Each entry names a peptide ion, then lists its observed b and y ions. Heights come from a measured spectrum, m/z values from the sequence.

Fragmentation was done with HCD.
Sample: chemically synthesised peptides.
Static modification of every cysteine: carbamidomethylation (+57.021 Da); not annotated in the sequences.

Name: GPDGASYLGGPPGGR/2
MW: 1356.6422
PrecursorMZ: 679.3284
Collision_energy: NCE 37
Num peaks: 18
155.081 20 b2
175.119 9 y1
232.140 1 y2
270.108 54 b3
289.162 5 y3
327.130 10 b4
386.215 9 y4
398.167 6 b5
483.267 27 y5
485.199 1 b6
540.289 25 y6
597.310 100 y7
710.394 64 y8
873.458 41 y9
960.490 85 y10
1031.527 19 y11
1088.548 31 y12
1203.575 26 y13

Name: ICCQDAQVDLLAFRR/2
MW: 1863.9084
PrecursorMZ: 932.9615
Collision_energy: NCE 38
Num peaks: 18
175.119 74 y1
274.122 36 b2
434.153 14 b3
549.326 8 y4
559.327 4 y9 2+
594.846 100 y10 2+
652.359 6 y11 2+
677.238 8 b5
716.389 4 y12 2+
748.275 5 b6
775.494 49 y6
796.404 6 y13 2+
876.419 13 y14 2+
890.521 9 y7
989.589 6 y8
1090.429 4 b9
1117.648 6 y9
1188.685 5 y10

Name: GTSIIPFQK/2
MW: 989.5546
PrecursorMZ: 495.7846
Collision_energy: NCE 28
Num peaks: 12
147.113 4 y1
159.076 11 b2
246.108 2 b3
275.171 6 y2
316.692 3 y5 2+
359.193 9 b4
422.240 4 y3
472.277 2 b5
519.293 100 y4
632.377 51 y5
745.461 12 y6
832.493 29 y7

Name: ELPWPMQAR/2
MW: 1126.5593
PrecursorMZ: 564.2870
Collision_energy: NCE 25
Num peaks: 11
175.119 1 y1
243.134 7 b2
301.658 2 y5 2+
340.187 2 b3
394.697 2 y6 2+
443.224 100 y7 2+
499.766 2 y8 2+
505.255 1 y4
602.308 67 y5
788.387 5 y6
885.440 26 y7